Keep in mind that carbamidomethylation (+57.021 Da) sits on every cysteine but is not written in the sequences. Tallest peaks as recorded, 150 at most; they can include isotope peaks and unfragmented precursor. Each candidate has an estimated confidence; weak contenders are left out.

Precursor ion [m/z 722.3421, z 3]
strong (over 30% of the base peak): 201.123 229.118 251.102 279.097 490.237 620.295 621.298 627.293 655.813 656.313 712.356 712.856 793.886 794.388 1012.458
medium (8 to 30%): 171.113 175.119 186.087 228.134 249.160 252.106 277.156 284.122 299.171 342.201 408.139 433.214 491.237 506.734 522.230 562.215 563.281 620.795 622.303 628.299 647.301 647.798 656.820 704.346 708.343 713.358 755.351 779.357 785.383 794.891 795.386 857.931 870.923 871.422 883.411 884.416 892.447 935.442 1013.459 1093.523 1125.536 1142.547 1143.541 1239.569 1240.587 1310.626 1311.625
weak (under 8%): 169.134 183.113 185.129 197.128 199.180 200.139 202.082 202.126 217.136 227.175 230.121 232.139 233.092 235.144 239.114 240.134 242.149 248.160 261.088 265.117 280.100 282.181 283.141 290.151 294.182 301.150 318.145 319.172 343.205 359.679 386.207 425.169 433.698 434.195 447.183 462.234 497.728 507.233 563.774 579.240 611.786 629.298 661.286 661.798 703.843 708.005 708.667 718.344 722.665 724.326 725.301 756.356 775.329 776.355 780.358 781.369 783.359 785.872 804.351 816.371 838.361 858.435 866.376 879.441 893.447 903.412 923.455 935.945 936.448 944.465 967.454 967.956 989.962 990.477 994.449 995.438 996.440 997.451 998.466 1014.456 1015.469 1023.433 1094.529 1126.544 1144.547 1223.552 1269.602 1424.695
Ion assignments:
y1: 175.12
internal-LA: 185.13
internal-AN: 186.09
internal-NI-CO: 200.14
internal-NS: 202.08
internal-NI: 228.13
y2: 232.14
internal-YL-CO: 249.16
a2: 251.10
a2 M+1: 252.11
b2-H2O: 261.09
internal-YL: 277.16
b2: 279.10
b2 M+1: 280.10
internal-EK(carb)-H2O: 283.14
internal-LAN: 299.17
internal-EK(carb): 301.15
y3: 319.17
b3: 408.14
y4: 433.21
y8-NH3++: 433.70
internal-YLAN: 462.23
y5: 490.24
y5 M+1: 491.24
y9-H2O++: 497.73
y9++: 506.73
y9++ M+1: 507.23
b4-NH3: 562.22
y10++: 563.28
b4: 579.24
y11-NH3++: 611.79
y11++: 620.30
y11++ M+1: 620.80
y6: 627.29
y6 M+1: 628.30
y6 M+2: 629.30
y12-NH3++: 647.30
y12-NH3++ M+1: 647.80
y12++: 655.81
y12++ M+1: 656.31
y12++ M+2: 656.82
y13-NH3++: 703.84
y13++: 712.36
y13++ M+1: 712.86
y13++ M+2: 713.36
y7: 755.35
y7 M+1: 756.36
y14-NH3++: 785.38
y14++: 793.89
y14++ M+1: 794.39
y14++ M+2: 794.89
y14++ M+3: 795.39
b6-NH3: 838.36
y8-NH3: 866.38
y15-NH3++: 870.92
y15-NH3++ M+1: 871.42
y15++: 879.44
y8: 883.41
y8 M+1: 884.42
y16-NH3++: 935.44
y16-NH3++ M+1: 935.95
y16-NH3++ M+2: 936.45
y9-H2O: 994.45
y9-NH3: 995.44
y9-NH3 M+1: 996.44
y9-NH3 M+2: 997.45
y9: 1012.46
y9 M+1: 1013.46
y9 M+2: 1014.46
b8-NH3: 1023.43
y10: 1125.54
y10 M+1: 1126.54
y11: 1239.57
y12: 1310.63
y12 M+1: 1311.63
Leading candidate: DYEK(carb)YLANIEQQHGNSGR
ID confidence: 95%
Also possible: none close
Calculated monoisotopic mass: 2163.9934 Da
Mass error: +5.1 ppm
Cleavages seen: 16 of 17
From protein: Nuclear pore complex protein Nup50 (NUP50, Q9UKX7)
Residues: 189-206
Measured neutral mass: 2164.004 Da
Stretches of unproven order: D1-Y2

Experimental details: Sample organism: Homo sapiens. Proteins were proteolysed with trypsin. Fragment ions were generated by HCD.